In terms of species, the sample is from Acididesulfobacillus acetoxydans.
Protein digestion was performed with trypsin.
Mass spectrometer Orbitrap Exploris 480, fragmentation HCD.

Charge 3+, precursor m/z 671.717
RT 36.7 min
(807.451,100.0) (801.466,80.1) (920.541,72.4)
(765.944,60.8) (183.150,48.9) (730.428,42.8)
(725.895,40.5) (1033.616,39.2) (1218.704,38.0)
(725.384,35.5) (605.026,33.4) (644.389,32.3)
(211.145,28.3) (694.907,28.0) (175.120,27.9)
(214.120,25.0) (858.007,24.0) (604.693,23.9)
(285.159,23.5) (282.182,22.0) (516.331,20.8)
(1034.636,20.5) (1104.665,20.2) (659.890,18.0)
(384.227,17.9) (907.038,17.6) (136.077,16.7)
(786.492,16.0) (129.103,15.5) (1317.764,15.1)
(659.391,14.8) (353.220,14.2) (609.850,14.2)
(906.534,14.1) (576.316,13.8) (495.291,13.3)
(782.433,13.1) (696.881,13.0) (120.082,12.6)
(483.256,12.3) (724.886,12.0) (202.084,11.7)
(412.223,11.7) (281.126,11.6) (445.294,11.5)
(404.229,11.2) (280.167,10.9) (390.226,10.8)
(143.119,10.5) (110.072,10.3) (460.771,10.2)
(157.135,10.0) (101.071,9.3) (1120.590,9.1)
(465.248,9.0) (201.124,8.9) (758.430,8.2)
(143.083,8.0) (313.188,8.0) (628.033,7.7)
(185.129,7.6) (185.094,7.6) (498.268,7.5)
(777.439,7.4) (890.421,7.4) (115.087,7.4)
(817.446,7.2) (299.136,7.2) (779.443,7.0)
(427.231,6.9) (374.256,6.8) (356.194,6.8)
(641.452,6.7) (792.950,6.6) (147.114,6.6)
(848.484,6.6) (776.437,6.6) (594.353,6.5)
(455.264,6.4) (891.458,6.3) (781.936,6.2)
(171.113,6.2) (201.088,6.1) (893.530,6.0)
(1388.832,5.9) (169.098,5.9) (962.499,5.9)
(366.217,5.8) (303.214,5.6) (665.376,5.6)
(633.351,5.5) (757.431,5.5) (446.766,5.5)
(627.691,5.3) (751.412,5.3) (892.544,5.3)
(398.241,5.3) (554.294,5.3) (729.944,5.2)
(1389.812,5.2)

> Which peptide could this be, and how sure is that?
* GGSPLAAAAVNALIYQAAAKR, probability 99%

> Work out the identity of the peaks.
* 807.451 = y7
* 801.466 = y16²⁺
* 920.541 = y8
* 765.944 = y15²⁺
* 183.150 = internal PL-CO
* 730.428 = y14²⁺
* 1033.616 = y9
* 1218.704 = y11
* 605.026 = y18³⁺ 13C
* 644.389 = y6
* 211.145 = internal PL
* 694.907 = y13²⁺
* 175.120 = y1
* 214.120 = internal VN
* 858.007 = y17²⁺
* 604.693 = y18³⁺
* 285.159 = internal AVN
* 282.182 = internal PLA
* 516.331 = y5
* 1104.665 = y10
* 659.890 = y12²⁺ 13C
* 384.227 = a5
* 907.038 = y18²⁺ 13C
* 136.077 = immonium Y
* 1317.764 = y12
* 659.391 = y12²⁺
* 353.220 = internal PLAA
* 609.850 = y11²⁺
* 906.534 = y18²⁺
* 483.256 = b6
* 202.084 = b3
* 412.223 = b5
* 281.126 = b4-H2O
* 445.294 = y4
* 404.229 = y7²⁺
* 143.119 = internal AV-CO
* 460.771 = y8²⁺
* 157.135 = internal LA-CO
* 101.071 = immonium Q
* 465.248 = b6-H2O
* 143.083 = internal AA
* 313.188 = internal AAAV
* 185.129 = internal LA
* 185.094 = internal SP
* 777.439 = b10-H2O
* 115.087 = internal AA-CO
* 299.136 = b4
* 374.256 = y3
* 356.194 = internal AAVN
* 792.950 = y16-NH3²⁺
* 455.264 = a6
* 171.113 = internal AV
* 962.499 = b12-H2O
* 303.214 = y2
* 757.431 = y15-NH3²⁺
* 398.241 = internal VNAL
* 554.294 = b7